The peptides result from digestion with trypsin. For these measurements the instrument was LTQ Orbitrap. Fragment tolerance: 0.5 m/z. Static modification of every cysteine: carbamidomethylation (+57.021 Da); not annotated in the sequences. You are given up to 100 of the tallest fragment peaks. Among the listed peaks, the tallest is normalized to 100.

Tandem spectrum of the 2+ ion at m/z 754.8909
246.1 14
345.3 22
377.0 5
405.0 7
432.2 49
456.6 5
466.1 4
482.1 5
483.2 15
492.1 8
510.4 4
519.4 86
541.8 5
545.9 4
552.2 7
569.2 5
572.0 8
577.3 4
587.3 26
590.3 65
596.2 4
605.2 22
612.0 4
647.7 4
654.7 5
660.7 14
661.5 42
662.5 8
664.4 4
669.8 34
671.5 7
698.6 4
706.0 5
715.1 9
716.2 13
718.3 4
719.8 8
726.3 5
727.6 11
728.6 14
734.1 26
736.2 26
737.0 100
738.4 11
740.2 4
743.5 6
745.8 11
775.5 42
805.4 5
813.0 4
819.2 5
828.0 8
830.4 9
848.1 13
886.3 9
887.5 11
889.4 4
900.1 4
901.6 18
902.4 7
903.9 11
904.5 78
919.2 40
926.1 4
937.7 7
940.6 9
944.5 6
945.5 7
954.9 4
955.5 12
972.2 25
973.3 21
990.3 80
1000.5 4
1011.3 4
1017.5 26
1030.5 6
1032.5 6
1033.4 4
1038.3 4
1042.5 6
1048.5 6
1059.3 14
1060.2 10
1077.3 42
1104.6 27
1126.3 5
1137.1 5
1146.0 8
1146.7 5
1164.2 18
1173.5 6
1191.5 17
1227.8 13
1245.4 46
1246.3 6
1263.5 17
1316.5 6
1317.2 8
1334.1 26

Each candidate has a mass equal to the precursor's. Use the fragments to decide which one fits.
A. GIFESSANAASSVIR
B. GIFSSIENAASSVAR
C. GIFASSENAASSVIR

Which one? B, GIFSSIENAASSVAR. b and y ions matched: 4 for A, 24 for B and 5 for C.

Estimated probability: 0.99
Marked peaks:
y2 246.1
y3 345.3
b4 405.0
y4 432.2
b5 492.1
y5 519.4
a6 577.3
b6-H2O 587.3
y6 590.3
b6 605.2
y7 661.5
y7 isotope 662.5
y13++ 669.8
b7-H2O 716.2
prec-H2O++ 745.8
y8 775.5
b8-H2O 830.4
y9-H2O 886.3
b9-NH3 902.4
y9 904.5
b9 919.2
b10 990.3
y10-NH3 1000.5
y10 1017.5
b11-H2O 1059.3
b11-H2O isotope 1060.2
b11 1077.3
y11 1104.6
y12-H2O 1173.5
y12 1191.5
b13-H2O 1245.4
b13-H2O isotope 1246.3
b13 1263.5
b14-H2O 1316.5